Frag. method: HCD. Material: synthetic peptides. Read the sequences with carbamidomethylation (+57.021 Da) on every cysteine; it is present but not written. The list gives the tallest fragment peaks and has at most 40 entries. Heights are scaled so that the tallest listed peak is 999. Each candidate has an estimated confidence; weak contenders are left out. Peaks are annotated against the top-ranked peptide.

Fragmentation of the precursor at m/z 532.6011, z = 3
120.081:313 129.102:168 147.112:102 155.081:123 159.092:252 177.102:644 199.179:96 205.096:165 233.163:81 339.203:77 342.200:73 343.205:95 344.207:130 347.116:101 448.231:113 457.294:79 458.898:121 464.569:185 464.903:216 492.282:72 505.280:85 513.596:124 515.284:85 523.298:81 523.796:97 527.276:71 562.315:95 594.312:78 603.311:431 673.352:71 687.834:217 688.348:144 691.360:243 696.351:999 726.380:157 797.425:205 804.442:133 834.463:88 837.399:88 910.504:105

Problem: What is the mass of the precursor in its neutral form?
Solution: Take the m/z, subtract 1.00728, multiply what remains by 3, and you get 1594.781 Da.

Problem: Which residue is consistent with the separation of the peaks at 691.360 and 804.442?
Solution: The observed gap, 113.082, agrees with the residue mass of leucine or isoleucine (L/I), 113.084.

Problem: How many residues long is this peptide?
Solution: 13 residues in total.

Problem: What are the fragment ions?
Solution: y11²⁺ = 696.351 | a2 = 177.102 | y10²⁺ = 603.311 | immonium F = 120.081 | immonium W = 159.092 | y6 = 691.360 | y11-NH3²⁺ = 687.834 | y11³⁺+i = 464.903 | y11³⁺ = 464.569 | y1-H2O = 129.102 | b2 = 205.096 | y7 = 804.442 | y1 = 147.112 | WC internal = 347.116 | y9²⁺+i = 523.796 | y5 = 562.315 | y9²⁺ = 523.298 | y10-H2O²⁺ = 594.312 | y6-H2O = 673.352

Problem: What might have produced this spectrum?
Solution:
- GFWCQLLEEGKTK: 99%